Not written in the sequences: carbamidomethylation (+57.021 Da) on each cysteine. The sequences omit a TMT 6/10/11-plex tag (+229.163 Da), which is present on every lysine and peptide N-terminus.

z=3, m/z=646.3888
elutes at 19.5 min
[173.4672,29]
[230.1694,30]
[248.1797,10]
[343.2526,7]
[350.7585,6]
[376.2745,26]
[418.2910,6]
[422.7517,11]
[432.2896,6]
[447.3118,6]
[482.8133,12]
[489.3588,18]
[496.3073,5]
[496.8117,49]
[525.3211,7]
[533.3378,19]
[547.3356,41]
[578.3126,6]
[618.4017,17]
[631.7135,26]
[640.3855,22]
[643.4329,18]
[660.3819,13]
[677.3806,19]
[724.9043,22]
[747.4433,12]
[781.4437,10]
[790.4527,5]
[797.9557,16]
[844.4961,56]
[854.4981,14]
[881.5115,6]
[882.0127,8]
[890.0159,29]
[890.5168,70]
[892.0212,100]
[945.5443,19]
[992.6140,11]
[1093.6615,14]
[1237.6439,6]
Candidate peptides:
#1 IKYETPEELK	confident, 99%
Elemental formula: C81[13C]12H152N15[15N]3O25
Monoisotopic mass: 1936.1490 Da
Precursor mass error: -2.3 ppm
Bond coverage: 9 of 9
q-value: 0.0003
Protein's organism: Chaetomium thermophilum
Order not fixed by the main ion series: none
Identified fragments:
y1	376.2745
y2	489.3588
y3	618.4017
y4	747.4433
y5	844.4961
y5^2	422.7517
y6	945.5443
y8	1237.6439
y9^2	797.9557
b1	343.2526
b2^2	350.7585
b3^2	432.2896
b4	992.6140
b4^2	496.8117
b5	1093.6615
b5^2	547.3356
b7^2	660.3819
b8^2	724.9043
b9^2	781.4437
precursor-18^3	640.3855
intact tag	230.1694

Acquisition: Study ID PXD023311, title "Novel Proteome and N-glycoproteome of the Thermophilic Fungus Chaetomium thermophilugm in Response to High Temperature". Taxon: Thermochaetoides thermophila. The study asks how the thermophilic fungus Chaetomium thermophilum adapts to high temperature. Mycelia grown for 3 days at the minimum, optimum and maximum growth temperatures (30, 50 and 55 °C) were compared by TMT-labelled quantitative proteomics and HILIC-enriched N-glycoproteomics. Sample details: strain: CGMCC 3.17990; material: mycelium; medium: CCM medium; time: 3 days growth; temperature: 30, 50 and 55 °C mixed in one TMT set; fraction: 17. Peptides were generated by digestion with trypsin. The mass spectrometer used was Q Exactive Plus, with HCD as the fragmentation method.